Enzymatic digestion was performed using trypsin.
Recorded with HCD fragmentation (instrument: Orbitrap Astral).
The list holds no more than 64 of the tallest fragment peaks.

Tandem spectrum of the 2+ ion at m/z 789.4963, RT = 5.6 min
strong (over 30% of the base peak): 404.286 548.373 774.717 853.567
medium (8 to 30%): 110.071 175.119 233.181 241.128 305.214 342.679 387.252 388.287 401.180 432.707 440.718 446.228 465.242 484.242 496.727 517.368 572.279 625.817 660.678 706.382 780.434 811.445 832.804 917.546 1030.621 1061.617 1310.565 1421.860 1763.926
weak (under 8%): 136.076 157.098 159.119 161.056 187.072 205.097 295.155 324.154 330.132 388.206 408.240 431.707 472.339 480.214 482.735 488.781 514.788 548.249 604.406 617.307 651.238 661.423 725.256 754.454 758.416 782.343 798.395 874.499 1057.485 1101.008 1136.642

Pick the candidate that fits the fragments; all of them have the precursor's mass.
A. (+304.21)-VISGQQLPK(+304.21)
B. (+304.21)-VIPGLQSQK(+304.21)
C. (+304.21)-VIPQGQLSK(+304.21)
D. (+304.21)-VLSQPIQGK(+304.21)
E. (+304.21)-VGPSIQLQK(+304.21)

Option A: (+304.21)-VISGQQLPK(+304.21).

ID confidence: very strong, 98%
Assignments: 305.214 cleaved tag; 401.180 int(SGQQ); 404.286 b1; 517.368 b2; 548.373 y2; 604.406 b3; 661.423 b4; 917.546 b6; 1030.621 b7; 1061.617 y7